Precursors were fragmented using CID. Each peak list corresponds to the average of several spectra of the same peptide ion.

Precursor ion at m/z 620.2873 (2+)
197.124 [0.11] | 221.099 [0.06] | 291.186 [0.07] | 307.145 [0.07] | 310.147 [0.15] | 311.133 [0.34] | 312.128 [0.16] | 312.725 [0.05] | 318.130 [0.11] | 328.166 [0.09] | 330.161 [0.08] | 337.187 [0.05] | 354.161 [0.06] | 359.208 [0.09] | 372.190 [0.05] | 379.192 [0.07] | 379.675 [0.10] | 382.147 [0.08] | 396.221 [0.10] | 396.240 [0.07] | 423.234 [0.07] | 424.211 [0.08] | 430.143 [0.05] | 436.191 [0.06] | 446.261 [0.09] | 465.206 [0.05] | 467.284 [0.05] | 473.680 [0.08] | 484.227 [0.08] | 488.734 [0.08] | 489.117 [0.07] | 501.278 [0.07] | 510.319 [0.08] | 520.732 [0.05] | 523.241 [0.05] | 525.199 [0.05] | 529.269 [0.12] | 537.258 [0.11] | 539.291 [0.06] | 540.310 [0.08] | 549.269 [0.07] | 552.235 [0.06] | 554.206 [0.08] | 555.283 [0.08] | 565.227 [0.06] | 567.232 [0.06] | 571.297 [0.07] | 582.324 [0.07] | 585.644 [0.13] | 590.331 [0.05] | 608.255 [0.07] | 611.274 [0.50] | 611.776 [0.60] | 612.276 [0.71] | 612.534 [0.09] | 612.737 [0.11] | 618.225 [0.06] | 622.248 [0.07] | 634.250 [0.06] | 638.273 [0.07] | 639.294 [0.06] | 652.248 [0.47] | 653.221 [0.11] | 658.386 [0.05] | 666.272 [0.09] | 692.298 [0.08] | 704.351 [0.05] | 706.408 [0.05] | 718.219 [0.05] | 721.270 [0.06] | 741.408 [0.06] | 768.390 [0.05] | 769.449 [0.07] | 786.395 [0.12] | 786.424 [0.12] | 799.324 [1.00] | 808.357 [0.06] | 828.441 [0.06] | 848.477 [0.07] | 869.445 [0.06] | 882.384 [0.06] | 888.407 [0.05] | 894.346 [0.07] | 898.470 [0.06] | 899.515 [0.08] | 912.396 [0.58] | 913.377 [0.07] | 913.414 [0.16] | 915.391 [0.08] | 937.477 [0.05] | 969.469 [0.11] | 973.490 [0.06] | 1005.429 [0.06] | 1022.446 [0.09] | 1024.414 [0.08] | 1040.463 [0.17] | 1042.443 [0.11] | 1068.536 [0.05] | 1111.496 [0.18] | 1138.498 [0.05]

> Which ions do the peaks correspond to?
307.145: y2, 310.147: b3-18, 311.133: b3-17, 318.130: y5-17^2, 328.166: b3, 423.234: b4-18, 424.211: b4-17, 436.191: y3, 520.732: y8^2, 565.227: y4, 571.297: b5-17, 611.274: p-18^2, 611.776: p-17^2, 612.276: p-17^2+i, 634.250: y5-18, 652.248: y5, 786.395: b7-18, 799.324: y6, 912.396: y7, 913.414: y7+i, 915.391: b8-18, 1022.446: y8-18, 1040.463: y8, 1111.496: y9

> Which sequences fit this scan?
QAQIFSEEC(+57.02)K
Match confidence: confident, 99%

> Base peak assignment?
It is y6 at m/z 799.324: the last 6 residues (FSEECK), charge 1+.

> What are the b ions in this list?
b3.